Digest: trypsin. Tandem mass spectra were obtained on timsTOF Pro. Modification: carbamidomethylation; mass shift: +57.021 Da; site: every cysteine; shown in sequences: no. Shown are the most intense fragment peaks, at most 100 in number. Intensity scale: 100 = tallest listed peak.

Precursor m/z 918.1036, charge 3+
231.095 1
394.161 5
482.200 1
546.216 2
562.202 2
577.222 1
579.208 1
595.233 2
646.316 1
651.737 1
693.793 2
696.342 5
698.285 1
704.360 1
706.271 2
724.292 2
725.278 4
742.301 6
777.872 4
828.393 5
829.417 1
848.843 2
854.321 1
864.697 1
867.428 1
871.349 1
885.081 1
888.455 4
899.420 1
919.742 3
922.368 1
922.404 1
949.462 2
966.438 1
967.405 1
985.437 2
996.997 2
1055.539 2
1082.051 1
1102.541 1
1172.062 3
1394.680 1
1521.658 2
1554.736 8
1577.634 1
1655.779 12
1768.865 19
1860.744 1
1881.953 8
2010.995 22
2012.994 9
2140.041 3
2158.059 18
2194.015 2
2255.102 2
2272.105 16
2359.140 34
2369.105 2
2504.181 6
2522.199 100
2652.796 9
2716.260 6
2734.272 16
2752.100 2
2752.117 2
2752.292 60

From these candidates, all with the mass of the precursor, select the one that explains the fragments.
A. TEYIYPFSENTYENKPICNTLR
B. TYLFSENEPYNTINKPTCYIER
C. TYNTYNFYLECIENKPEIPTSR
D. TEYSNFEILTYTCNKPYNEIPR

D, TEYSNFEILTYTCNKPYNEIPR.

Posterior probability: 0.99
Ions assigned: {"b2": 231.10, "b3": 394.16, "b5-H2O": 577.22, "b5": 595.23, "y11++": 696.34, "b6-H2O": 724.29, "b6-NH3": 725.28, "b6": 742.30, "y12++": 777.87, "y13++": 828.39, "b7-NH3": 854.32, "b7": 871.35, "y7": 888.46, "b8-NH3": 967.41, "y16-H2O++": 997.00, "y12": 1554.74, "y13": 1655.78, "y14": 1768.87, "y15": 1881.95, "y16": 2011.00, "y17-H2O": 2140.04, "y17": 2158.06, "y18": 2272.11, "y19": 2359.14, "y20-H2O": 2504.18, "y20": 2522.20, "parent": 2752.29}